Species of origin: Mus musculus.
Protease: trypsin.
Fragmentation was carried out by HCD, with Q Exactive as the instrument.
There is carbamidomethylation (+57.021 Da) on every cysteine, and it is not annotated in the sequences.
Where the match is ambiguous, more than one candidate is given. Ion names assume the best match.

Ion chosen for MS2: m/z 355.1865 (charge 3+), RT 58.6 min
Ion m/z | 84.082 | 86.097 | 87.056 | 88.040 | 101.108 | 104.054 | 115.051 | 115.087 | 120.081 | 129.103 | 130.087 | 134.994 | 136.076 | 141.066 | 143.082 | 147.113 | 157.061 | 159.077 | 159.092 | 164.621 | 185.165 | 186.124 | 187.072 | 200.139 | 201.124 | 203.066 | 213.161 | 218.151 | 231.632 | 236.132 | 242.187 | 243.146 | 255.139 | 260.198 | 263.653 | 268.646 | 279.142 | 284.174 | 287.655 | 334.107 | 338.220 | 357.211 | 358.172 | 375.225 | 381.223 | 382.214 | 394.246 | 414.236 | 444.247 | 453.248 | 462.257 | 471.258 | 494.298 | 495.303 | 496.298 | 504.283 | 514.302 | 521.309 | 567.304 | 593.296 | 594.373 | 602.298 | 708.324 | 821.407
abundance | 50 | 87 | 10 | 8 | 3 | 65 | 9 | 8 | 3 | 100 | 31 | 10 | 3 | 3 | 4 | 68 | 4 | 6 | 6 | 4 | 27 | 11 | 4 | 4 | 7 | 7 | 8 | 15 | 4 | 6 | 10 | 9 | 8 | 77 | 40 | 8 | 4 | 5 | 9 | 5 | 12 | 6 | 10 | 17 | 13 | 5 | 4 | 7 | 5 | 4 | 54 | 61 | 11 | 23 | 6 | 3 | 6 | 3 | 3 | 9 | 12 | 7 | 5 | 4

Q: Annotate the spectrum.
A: 147.113 y1 +K; 260.198 y2 +L; 375.225 y3 +D; 462.257 y4 +S; 231.632 y4++; 593.296 y5 +M; 708.324 y6 +D; 821.407 y7 +L; 115.051 b2 +GG; 243.146 b3 +K; 471.258 b5 +LD; 236.132 b5++; 602.298 b6 +M; 129.103 y1-H2O; 130.087 y1-NH3; 242.187 y2-H2O; 357.211 y3-H2O; 444.247 y4-H2O; 338.220 b4-H2O; 453.248 b5-H2O; 87.056 a2; 186.124 internal-GK; 203.066 internal-SD; 334.107 internal-DMS; 414.236 internal-GKLD; 84.082 Imm-K-NH3; 86.097 Imm-L/I; 88.040 Imm-D; 101.108 Imm-K; 104.054 Imm-M

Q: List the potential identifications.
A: GGKLDMSDLK
Est. probability: 0.99

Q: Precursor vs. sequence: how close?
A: The m/z should be 355.1866 in theory, so the error is -0.3 ppm.

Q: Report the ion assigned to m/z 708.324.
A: The signal at m/z 708.324 corresponds to y6, namely the last 6 residues (DMSDLK), charge 1+.

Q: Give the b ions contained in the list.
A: b2, b3, b5 and b6.